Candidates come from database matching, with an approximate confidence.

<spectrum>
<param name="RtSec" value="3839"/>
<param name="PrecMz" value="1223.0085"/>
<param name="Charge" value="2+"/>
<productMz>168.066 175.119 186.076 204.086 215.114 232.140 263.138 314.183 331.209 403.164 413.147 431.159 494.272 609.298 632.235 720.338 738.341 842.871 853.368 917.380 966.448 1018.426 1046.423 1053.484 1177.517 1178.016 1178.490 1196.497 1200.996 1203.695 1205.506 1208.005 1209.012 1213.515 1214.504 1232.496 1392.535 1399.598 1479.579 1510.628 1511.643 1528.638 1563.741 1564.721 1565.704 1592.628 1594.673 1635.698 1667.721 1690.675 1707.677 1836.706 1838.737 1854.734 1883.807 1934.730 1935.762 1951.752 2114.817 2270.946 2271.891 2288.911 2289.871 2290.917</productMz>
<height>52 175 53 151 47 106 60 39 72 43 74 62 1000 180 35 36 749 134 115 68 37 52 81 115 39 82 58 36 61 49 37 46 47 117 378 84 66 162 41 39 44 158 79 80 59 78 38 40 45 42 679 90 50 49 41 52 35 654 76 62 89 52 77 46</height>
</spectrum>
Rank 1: C[+39.9949]TSVNSEREWC[+57.0215]SLDEDYVGR
Confidence in the match: 0.70
What each peak is: 175.119 -> y1 | 232.140 -> y2 | 331.209 -> y3 | 494.272 -> y4 | 609.298 -> y5 | 738.341 -> y6 | 853.368 -> y7 | 966.448 -> y8 | 1053.484 -> y9 | 1213.515 -> y10 | 1399.598 -> y11 | 1528.638 -> y12 | 842.871 -> y13(2+) | 431.159 -> b4 | 632.235 -> b6 | 917.380 -> b8 | 1046.423 -> b9 | 1232.496 -> b10 | 1392.535 -> b11 | 1479.579 -> b12 | 1592.628 -> b13 | 1707.677 -> b14 | 1836.706 -> b15 | 1951.752 -> b16 | 2114.817 -> b17 | 215.114 -> y2-NH3 | 314.183 -> y3-NH3 | 720.338 -> y6-H2O | 1196.497 -> y10-NH3 | 1510.628 -> y12-H2O | 1667.721 -> y13-NH3 | 1883.807 -> y15-NH3 | 413.147 -> b4-H2O | 1934.730 -> b16-NH3 | 403.164 -> a4 | 1018.426 -> a9 | 1214.504 -> p-NH3(2+) | 263.138 -> YV internal | 1511.643 -> y12-H2O M+1

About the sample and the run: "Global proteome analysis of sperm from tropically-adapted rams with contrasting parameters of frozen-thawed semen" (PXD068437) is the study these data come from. Biological source: Ovis aries. Sample details: strain: hair sheep. Cleaved with trypsin. Measured on Q Exactive Plus.